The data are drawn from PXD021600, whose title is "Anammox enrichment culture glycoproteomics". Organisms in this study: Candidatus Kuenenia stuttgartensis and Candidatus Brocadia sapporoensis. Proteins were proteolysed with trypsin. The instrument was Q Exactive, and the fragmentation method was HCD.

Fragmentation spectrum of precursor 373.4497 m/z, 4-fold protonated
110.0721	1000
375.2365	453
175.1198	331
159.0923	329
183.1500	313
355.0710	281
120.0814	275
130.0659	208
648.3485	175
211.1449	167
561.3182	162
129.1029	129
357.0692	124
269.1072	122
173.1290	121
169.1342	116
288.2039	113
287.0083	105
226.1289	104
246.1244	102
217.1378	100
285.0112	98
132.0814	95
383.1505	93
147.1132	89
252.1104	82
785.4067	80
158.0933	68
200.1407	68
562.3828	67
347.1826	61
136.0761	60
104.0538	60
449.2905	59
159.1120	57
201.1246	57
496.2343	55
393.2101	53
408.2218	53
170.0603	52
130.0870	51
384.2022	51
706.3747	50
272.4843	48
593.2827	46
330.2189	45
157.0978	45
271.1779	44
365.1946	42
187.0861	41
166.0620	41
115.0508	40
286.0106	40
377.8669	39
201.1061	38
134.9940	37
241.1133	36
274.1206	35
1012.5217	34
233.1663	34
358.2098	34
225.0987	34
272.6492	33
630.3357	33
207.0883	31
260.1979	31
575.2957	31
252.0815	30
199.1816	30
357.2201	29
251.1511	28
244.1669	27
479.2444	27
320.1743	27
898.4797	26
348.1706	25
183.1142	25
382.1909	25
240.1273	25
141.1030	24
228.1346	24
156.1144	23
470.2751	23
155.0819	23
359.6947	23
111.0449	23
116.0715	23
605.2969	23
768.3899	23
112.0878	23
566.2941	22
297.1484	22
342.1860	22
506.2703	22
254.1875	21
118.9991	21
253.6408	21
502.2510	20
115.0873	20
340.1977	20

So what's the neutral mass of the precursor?
The calculation (m/z − 1.00728) × 4 returns 1489.770 Da.

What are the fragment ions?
[(175.1198, "y1 +R"), (288.2039, "y2 +I"), (375.2365, "y3 +S"), (561.3182, "y4 +W"), (648.3485, "y5 +S"), (785.4067, "y6 +H"), (393.2101, "y6++"), (575.2957, "y9++ +HNL"), (211.1449, "b2 +PI"), (342.1860, "b3 +M"), (479.2444, "b4 +H"), (240.1273, "b4++"), (593.2827, "b5 +N"), (297.1484, "b5++"), (706.3747, "b6 +L"), (158.0933, "y1-NH3"), (271.1779, "y2-NH3"), (358.2098, "y3-NH3"), (272.6492, "y4-NH3++"), (630.3357, "y5-H2O"), (768.3899, "y6-NH3"), (384.2022, "y6-H2O++"), (566.2941, "y9-H2O++"), (183.1500, "a2"), (173.1290, "int(SI-CO)"), (183.1142, "int(SI-H2O)"), (200.1407, "int(NL-CO)"), (201.1246, "int(SI)"), (207.0883, "int(HS-H2O)"), (225.0987, "int(HS)"), (228.1346, "int(NL)"), (241.1133, "int(MH-CO)"), (246.1244, "int(SW-CO)"), (251.1511, "int(LH)"), (252.1104, "int(HN)"), (269.1072, "int(MH)"), (274.1206, "int(SW)"), (365.1946, "int(HNL)"), (382.1909, "int(IMH)"), (383.1505, "int(MHN)"), (496.2343, "int(IMHN)"), (502.2510, "int(HNLH)"), (104.0538, "immonium M"), (110.0721, "immonium H"), (112.0878, "immonium R-NH3"), (159.0923, "immonium W")]

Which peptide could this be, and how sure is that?
PIMHNLHSWSIR (99%)

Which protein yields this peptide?
Rhamnogalacturonan lyase domain-containing protein (kustd1713, Q1PZE4, Kuenenia stuttgartiensis), residues 143 to 154 (shared; other genes: 1).